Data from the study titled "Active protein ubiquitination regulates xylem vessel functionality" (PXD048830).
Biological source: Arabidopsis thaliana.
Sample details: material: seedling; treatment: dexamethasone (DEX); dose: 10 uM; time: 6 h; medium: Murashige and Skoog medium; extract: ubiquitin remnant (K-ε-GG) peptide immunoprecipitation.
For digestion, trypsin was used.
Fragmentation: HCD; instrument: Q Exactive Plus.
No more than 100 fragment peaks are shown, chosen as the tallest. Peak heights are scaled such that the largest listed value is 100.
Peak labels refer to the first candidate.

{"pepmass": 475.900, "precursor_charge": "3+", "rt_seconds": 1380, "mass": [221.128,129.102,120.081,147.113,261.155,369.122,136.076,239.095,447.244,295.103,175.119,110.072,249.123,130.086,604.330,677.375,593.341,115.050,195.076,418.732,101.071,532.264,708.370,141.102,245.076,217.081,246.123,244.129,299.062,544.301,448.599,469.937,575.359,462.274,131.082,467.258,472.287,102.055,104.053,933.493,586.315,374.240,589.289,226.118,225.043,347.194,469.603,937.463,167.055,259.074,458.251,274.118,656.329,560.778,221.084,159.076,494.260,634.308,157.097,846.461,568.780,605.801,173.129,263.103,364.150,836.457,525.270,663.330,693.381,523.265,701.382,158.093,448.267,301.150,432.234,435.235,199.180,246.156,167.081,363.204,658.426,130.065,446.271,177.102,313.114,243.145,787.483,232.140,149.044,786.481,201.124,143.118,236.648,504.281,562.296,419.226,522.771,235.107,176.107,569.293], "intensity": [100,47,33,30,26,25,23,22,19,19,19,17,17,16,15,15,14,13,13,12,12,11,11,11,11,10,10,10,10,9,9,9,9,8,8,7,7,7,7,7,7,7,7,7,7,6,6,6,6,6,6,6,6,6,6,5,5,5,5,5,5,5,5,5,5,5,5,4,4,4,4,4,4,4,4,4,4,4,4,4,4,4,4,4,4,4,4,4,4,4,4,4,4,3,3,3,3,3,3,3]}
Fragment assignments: 147.113 y1 +K | 261.155 y2 +N | 131.082 y2++ | 374.240 y3 +I | 604.330 y5 +ET | 846.461 y6 +K[GG] | 933.493 y7 +S | 467.258 y7++ | 589.289 y9++ +DE | 249.123 b2 +TF | 364.150 b3 +D | 129.102 y1-H2O | 130.086 y1-NH3 | 243.145 y2-H2O | 244.129 y2-NH3 | 586.315 y5-H2O | 458.251 y7-H2O++ | 522.771 y8-H2O++ | 523.265 y8-NH3++ | 221.128 a2 | 102.055 E immonium | 120.081 F immonium
Suggested sequence: TFDESK[GG]ETINK (99%)
Modifications: a diglycine remnant of ubiquitin on K6
Formula: C60H96N16O24
Intensity explained: 39%
Bond coverage: 8 of 10